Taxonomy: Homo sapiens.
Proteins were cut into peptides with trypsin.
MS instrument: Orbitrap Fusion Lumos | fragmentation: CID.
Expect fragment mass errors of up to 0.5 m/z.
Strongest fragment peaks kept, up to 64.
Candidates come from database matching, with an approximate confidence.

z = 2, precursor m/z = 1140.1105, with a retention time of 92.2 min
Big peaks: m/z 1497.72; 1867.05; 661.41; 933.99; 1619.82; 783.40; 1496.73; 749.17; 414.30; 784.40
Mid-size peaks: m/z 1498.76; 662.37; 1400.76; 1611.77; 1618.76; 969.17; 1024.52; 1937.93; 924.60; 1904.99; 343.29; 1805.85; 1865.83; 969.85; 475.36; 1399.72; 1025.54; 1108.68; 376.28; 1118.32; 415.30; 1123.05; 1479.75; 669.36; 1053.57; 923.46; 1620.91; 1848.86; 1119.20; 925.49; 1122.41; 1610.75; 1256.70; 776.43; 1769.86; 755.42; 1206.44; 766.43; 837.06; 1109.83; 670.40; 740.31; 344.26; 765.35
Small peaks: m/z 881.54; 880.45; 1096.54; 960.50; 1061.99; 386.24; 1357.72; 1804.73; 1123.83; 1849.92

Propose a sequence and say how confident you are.
(tmt)-LAPGTNPPFMTFDGEVK(tmt) (99%)

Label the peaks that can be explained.
y1 376.28, y2 475.36, y4 661.41, y5 776.43, y6 923.46, y7 1024.52, y10 1399.72, y11 1496.73, y11 2+ 749.17, y12 1610.75, y15 1865.83, y16 2+ 969.17, b1 343.29, b2 414.30, b5 669.36, b6 783.40, b7 880.45, b13 1618.76, b15 1804.73, y11-NH3 1479.75, y15-NH3 1848.86, y15-H2O 2+ 924.60, b6-H2O 765.35, b6-NH3 766.43, b8-NH3 960.50, a2 386.24, a6 755.42, a9 1096.54, b2 isotope 415.30, y4 isotope 662.37, y7 isotope 1025.54, y15-NH3 isotope 1849.92

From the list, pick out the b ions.
b1, b2, b5, b6, b7, b13 and b15.

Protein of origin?
Chloride intracellular channel protein 6 (CLIC6, Q96NY7), residues 521 to 537.

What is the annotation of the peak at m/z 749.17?
The peak at m/z 749.17 is y11 2+: the last 11 residues (PPFMTFDGEVK), charge 2+.